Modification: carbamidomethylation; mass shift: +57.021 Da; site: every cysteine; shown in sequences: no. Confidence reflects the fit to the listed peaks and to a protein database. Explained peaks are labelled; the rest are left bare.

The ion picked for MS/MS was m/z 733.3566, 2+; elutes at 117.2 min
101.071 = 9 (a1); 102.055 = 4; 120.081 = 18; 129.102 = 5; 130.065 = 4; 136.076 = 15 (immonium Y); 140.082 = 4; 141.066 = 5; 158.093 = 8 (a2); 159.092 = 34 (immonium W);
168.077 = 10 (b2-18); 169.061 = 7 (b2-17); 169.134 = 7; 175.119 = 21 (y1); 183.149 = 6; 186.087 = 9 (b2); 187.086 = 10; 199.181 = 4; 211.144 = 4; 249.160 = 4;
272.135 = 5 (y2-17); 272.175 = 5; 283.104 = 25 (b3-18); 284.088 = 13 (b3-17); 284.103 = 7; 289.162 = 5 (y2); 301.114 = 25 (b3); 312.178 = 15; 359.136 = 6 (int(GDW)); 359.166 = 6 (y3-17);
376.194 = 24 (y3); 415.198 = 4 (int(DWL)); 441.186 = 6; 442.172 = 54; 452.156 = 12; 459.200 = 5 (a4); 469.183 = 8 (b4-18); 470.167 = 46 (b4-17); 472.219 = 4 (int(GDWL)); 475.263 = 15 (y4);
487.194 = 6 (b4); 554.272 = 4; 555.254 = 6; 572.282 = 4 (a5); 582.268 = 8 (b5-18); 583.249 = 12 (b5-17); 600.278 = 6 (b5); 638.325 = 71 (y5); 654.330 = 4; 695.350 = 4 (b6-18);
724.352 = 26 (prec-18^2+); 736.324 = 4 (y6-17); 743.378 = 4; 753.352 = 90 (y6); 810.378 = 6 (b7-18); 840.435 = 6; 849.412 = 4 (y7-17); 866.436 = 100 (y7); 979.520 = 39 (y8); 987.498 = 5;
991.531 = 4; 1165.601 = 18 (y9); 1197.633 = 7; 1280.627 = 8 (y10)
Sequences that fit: {"QGDWLIDYVSNR": "99%"}
PTMs: none; Molecular formula: C65H96N18O21; Calculated monoisotopic mass: 1464.6997 Da; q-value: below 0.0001; Taxon: Dicentrarchus labrax

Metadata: In terms of species, the sample is from Dicentrarchus labrax. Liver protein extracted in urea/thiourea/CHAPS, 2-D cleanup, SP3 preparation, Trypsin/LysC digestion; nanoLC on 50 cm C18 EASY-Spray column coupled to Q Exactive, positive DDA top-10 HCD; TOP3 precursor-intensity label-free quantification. Sample conditions: material: liver; time: 85 days of feeding. enzyme=trypsin. Acquisition was done on Q Exactive.